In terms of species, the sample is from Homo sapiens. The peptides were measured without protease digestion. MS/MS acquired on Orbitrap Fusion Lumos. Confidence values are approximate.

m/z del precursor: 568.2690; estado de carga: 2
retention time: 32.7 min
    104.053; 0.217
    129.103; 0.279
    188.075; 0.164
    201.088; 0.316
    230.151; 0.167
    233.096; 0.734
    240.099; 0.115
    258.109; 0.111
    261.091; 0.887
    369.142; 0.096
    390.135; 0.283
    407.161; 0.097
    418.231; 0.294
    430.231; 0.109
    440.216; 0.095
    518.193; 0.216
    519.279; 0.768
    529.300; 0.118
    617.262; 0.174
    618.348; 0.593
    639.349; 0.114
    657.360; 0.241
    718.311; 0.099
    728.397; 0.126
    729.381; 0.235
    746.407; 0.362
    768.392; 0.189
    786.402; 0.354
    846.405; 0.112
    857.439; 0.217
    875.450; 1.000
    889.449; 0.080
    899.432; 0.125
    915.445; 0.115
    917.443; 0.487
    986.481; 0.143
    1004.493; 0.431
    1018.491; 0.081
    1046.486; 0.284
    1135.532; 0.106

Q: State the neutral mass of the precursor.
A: In daltons, 1134.523, from (m/z − 1.00728) × 2.

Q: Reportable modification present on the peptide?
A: No modifications to list.

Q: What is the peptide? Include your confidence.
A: MEEQVTKAEA
Certainty: very high, 99%

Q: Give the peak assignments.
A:
104.053 imm M
201.088 y2-H2O
230.151 int. TK
233.096 a2
240.099 int. EQ-H2O
258.109 int. EQ
261.091 b2
390.135 b3
418.231 y4
430.231 int. TKAE
518.193 b4
519.279 y5
617.262 b5
618.348 y6
718.311 b6
728.397 y7-H2O
729.381 y7-NH3
746.407 y7
846.405 b7
857.439 y8-H2O
875.450 y8
889.449 a8
899.432 b8-H2O
917.443 b8
986.481 y9-H2O
1004.493 y9
1018.491 a9
1046.486 b9
1135.532 precursor

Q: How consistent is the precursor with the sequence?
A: The theoretical value, m/z 568.2686, yields a relative error of +0.7 ppm.

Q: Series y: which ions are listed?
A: y4, y5, y6, y7, y8 and y9.

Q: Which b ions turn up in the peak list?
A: b2, b3, b4, b5, b6, b7, b8 and b9.

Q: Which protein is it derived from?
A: Biogenesis of lysosome-related organelles complex 1 subunit 4 (BLOC1S4, Q9NUP1), residues 152 to 161.